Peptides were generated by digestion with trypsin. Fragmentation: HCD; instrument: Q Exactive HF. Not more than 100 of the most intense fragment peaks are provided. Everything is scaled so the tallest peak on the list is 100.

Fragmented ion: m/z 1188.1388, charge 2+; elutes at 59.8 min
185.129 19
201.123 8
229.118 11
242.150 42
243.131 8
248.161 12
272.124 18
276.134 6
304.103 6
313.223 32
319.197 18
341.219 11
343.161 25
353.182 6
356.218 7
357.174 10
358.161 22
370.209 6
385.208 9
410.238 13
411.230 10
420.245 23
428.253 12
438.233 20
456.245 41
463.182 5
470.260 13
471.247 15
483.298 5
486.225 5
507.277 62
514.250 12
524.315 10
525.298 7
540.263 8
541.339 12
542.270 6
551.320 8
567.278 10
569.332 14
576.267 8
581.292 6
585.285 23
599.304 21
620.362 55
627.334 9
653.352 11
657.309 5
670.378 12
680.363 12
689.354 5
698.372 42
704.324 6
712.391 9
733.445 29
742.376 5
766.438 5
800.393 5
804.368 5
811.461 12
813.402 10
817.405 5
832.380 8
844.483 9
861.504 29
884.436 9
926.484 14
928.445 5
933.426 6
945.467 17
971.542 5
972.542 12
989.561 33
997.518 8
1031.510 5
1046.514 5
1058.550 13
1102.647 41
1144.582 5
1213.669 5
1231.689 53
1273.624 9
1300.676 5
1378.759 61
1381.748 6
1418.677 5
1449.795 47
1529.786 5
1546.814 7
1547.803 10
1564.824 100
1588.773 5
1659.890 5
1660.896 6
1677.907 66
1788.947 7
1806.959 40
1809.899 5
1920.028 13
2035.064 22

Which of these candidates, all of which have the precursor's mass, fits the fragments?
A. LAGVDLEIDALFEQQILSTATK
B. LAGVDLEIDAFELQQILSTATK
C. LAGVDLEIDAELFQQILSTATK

LAGVDLEIDAFELQQILSTATK, choice B.

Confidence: 99%
Fragment matches:
- 185.129: b2
- 201.123: int(LS)
- 229.118: int(DL)
- 242.150: b3
- 248.161: y2
- 272.124: int(GVD)
- 313.223: a4
- 319.197: y3
- 341.219: b4
- 343.161: int(AGVD)
- 356.218: int(LEI)
- 358.161: int(DLE)
- 370.209: int(LQQ)
- 385.208: int(GVDL)
- 420.245: y4
- 428.253: a5
- 438.233: b5-H2O
- 456.245: b5
- 463.182: int(DAFE)
- 471.247: int(DLEI)
- 507.277: y5
- 551.320: b6-H2O
- 569.332: b6
- 620.362: y6
- 670.378: a7
- 680.363: b7-H2O
- 698.372: b7
- 733.445: y7
- 811.461: b8
- 844.483: y8-NH3
- 861.504: y8
- 926.484: b9
- 972.542: y9-NH3
- 989.561: y9
- 997.518: b10
- 1102.647: y10
- 1144.582: b11
- 1213.669: y11-H2O
- 1231.689: y11
- 1273.624: b12
- 1378.759: y12
- 1449.795: y13
- 1546.814: y14-H2O
- 1547.803: y14-NH3
- 1564.824: y14
- 1659.890: y15-H2O
- 1660.896: y15-H2O 13C
- 1677.907: y15
- 1788.947: y16-H2O
- 1806.959: y16
- 1920.028: y17
- 2035.064: y18